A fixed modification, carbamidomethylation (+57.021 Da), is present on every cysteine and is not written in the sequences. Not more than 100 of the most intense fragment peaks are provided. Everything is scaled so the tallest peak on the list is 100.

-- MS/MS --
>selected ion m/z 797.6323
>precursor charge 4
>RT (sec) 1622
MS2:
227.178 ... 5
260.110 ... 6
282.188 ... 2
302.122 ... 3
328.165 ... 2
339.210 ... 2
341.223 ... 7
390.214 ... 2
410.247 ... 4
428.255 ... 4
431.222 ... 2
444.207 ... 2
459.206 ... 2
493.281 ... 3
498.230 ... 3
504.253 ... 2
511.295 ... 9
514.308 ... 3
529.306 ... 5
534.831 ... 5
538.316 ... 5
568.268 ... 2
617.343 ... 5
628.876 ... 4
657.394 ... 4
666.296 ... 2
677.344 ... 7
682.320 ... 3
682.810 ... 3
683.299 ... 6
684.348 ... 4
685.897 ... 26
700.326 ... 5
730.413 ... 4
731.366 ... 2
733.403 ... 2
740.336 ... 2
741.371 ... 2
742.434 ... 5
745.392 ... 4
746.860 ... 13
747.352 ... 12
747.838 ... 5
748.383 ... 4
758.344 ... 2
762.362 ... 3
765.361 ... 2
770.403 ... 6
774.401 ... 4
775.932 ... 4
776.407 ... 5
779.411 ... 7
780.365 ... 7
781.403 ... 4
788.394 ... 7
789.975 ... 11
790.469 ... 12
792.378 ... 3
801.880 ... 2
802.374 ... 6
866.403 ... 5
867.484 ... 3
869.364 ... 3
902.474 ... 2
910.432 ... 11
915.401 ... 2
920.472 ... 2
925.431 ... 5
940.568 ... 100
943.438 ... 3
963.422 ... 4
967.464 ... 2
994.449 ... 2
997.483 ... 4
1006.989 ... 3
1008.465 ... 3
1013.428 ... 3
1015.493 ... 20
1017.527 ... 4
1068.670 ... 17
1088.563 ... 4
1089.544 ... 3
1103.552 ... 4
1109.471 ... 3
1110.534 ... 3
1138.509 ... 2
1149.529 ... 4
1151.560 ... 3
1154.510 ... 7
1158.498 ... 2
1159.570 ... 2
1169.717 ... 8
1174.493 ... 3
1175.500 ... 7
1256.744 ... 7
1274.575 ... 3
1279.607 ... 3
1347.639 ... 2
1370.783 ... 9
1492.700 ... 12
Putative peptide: QTNNQNWGSQPIAQQPLQGGDHSGNYGYK 60%
Measured neutral mass: 3186.500 Da
Fragment annotation: 498.230 is y14^3, 677.344 is y19^3, 746.860 is y14^2, 801.880 is y15-H2O^2, 802.374 is y15-NH3^2, 866.403 is y16-NH3^2, 869.364 is b7-NH3, 910.432 is y17^2, 925.431 is y8, 1006.989 is y19-NH3^2, 1013.428 is b9-NH3, 1015.493 is y19^2, 1151.560 is y22^2, 1154.510 is y11, 1158.498 is b10, 1492.700 is y14

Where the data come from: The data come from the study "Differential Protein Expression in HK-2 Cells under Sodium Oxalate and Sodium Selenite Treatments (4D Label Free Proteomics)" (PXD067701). Source organism: Homo sapiens. Sample conditions: strain: HK-2; material: cells. For digestion, trypsin was used. Note that the data were acquired on Q Exactive with HCD fragmentation.